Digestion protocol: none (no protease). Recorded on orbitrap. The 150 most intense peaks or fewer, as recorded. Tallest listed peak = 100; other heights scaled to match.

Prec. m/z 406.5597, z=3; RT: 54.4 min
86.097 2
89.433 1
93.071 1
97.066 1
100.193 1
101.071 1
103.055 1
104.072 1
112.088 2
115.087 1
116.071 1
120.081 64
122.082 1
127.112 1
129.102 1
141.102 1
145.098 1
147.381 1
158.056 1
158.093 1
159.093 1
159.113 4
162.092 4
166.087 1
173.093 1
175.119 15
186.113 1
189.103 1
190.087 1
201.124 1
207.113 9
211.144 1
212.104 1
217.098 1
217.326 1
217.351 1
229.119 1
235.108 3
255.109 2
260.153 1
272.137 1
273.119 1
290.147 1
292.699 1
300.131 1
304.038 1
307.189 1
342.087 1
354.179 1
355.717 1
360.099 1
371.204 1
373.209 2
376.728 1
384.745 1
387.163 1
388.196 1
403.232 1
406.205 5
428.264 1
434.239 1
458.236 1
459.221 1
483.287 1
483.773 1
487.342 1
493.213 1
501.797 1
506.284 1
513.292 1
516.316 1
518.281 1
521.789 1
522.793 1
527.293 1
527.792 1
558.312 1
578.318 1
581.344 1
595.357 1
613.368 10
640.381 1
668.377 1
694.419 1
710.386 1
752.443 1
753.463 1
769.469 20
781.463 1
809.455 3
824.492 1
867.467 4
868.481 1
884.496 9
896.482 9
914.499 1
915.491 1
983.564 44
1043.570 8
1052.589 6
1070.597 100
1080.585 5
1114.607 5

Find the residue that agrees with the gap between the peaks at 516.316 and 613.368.
The gap is 97.052, which matches proline (P), residue mass 97.053.

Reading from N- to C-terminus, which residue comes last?
R, arginine.

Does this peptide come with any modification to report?
No modifications to list.

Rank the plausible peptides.
FSVDRPIIDR
Probability: 99%

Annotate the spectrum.
86.097 imm L/I
112.088 imm R-17
120.081 imm F
158.093 y1-17
175.119 y1
201.124 int ID-28
207.113 a2
211.144 int PI
217.098 b2-18
229.119 int ID
235.108 b2
272.137 y2-18
273.119 y2-17
290.147 y2
307.189 y5^2
371.204 int VDR
376.728 y6-17^2
403.232 y3
434.239 y7-17^2
458.236 int SVDR
483.773 y8-17^2
516.316 y4
527.293 y9-17^2
595.357 y5-18
613.368 y5
752.443 y6-17
769.469 y6
867.467 y7-17
884.496 y7
983.564 y8
1052.589 y9-18
1070.597 y9

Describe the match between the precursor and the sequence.
The theoretical value, m/z 406.5594, yields a relative error of +0.7 ppm.

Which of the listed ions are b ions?
b2.